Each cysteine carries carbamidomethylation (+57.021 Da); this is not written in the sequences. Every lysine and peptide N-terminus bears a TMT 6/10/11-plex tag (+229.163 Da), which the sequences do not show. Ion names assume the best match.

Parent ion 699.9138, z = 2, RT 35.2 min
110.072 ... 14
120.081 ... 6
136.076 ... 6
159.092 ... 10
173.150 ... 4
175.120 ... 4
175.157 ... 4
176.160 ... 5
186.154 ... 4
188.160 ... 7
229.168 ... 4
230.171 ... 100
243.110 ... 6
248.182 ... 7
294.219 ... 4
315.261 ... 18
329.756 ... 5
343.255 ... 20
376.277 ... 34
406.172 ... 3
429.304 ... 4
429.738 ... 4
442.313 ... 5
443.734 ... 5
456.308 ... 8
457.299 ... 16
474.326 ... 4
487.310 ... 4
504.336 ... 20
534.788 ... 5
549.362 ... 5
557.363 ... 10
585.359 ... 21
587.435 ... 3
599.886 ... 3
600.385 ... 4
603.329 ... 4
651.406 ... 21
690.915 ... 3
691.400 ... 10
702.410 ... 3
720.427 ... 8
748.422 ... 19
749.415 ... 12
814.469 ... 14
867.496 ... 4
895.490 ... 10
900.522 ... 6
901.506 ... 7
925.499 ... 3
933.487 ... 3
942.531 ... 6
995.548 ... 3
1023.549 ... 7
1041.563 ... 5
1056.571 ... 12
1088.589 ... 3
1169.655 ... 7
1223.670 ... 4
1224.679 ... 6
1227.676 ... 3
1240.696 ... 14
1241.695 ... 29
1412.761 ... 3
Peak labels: immonium F = 120.081; immonium Y = 136.076; cleaved tag = 230.171; internal NQ = 243.110; a1 = 315.261; b1 = 343.255; y1 = 376.277; internal NQY = 406.172; a2 = 429.304; b2 = 457.299; y2-NH3 = 487.310; y2 = 504.336; a3 = 557.363; b3 = 585.359; y3 = 651.406; prec-NH3(2+) = 691.400; a4 = 720.427; b4 = 748.422; y4 = 814.469; a5 = 867.496; b5 = 895.490; y5-NH3 = 925.499; y5 = 942.531; b6 = 1023.549; y6 = 1056.571
Best candidate: LNQYFQK (firm, 99%)
Mods: only the fixed ones; Molecular formula: C60[13C]8H105N13[15N]2O16; Theoretical neutral mass: 1397.8073 Da; Error: +4.1 ppm; Matched intensity: 62%; Bonds covered: 6 of 6; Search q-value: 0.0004; Protein match: ATP-dependent RNA helicase A (DHX9, Q08211); Species: Homo sapiens; Neutral mass: 1397.813 Da; Stretches of unproven order: none

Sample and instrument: Species: Homo sapiens. Recorded for this sample: run type: fraction series; material: synovial tissue; mixed groups: rheumatoid arthritis pools and osteoarthritis pools; extract: high pH reversed-phase peptide fraction. The proteins were cleaved with trypsin. Acquired on Q Exactive with HCD.